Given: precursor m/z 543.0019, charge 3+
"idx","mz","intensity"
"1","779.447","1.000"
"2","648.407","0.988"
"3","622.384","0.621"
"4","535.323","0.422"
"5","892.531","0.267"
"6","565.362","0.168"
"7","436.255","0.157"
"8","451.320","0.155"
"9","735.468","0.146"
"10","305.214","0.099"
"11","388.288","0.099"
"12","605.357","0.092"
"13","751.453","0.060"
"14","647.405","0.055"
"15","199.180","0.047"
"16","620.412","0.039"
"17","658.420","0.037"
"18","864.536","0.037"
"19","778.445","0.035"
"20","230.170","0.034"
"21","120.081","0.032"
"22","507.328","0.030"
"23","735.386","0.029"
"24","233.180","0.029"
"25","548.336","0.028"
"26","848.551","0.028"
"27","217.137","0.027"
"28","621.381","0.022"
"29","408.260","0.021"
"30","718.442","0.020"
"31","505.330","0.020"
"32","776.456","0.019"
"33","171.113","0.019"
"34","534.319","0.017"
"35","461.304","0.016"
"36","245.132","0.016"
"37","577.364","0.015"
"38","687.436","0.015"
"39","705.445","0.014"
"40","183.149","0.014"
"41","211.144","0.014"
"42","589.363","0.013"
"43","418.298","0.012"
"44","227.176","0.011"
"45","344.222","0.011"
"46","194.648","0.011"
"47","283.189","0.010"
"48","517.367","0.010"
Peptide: (+304.21)-MVIMLIGNK(+304.21)
Est. probability: 99%
PTMs: a TMTpro tag on the N-terminus and a TMTpro tag on K9
Molecular formula: C61[13C]14H133N13[15N]4O17S2
Theoretical neutral mass: 1625.9858 Da
Error: -1.2 ppm
Backbone bonds with an ion: 8 of 8
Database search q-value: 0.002
Neutral mass: 1625.984 Da
Interpreted peaks: y1 +K(+304.21) (451.320), y2 +N (565.362), y3 +G (622.384), y4 +I (735.468), y5 +L (848.551), b1 +(+304.21)-M (436.255), b2 +V (535.323), b3 +I (648.407), b4 +M (779.447), b5 +L (892.531), y2-17 (548.336), y3-17 (605.357), y4-17 (718.442), a1 (408.260), a2 (507.328), a3 (620.412), a4 (751.453), a5 (864.536), int(IG) (171.113), int(LI-28) (199.180), int(IM-28) (217.137), int(LI) (227.176), int(IM) (245.132), cleaved tag (305.214)

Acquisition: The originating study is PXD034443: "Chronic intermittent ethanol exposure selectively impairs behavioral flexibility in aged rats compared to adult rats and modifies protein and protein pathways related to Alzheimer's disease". Sample: Rattus norvegicus. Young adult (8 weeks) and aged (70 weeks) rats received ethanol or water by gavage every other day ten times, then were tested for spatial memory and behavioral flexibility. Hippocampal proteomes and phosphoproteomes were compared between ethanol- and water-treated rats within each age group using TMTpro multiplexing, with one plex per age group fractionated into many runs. Experimental condition: material: hippocampus; time: aged (70 weeks old at start); tmt mix: ethanol gavage and water gavage rats; fraction: 8. The protease used was trypsin. Instrument for these spectra: Q Exactive HF.